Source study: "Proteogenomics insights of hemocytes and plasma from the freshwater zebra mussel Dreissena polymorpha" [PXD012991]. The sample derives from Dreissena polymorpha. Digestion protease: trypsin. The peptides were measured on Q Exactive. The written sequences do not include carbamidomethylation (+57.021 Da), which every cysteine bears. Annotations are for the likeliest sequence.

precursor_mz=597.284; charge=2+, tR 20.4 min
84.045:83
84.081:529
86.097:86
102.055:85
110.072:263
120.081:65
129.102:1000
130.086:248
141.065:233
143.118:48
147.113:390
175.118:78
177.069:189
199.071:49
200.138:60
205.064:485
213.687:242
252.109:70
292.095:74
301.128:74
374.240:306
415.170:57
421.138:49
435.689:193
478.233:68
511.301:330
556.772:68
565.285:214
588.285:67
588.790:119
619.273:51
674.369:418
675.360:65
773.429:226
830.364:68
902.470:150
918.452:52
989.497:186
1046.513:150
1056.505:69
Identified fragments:
y1 +K	147.113
y3 +NL	374.240
y4 +H	511.301
y6 +VY	773.429
y7 +E	902.470
y8 +S	989.497
b2 +M(ox)G	205.064
b3 +S	292.095
b4 +E	421.138
y1-H2O	129.102
y1-NH3	130.086
b2-CH4SO	141.065
b6-CH4SO	619.273
a2	177.069
precursor-CH4SO++	565.285
int(HN)	252.109
int(YH)	301.128
int(YHN)	415.170
immonium E-H2O	84.045
immonium K-NH3	84.081
immonium L/I	86.097
immonium E	102.055
immonium H	110.072
Best match: M(ox)GSEVYHNLK - 99%
Modified residues: oxidation on M1
Calculated monoisotopic mass: 1192.5547 Da
Protein match: Enolase (DPMN_159151, A0A9D4IQG2)
Location: 184-193
Organism: Dreissena polymorpha
Neutral mass: 1192.553 Da
Stretches of unproven order: M1-G2, V5-Y6, N8-L9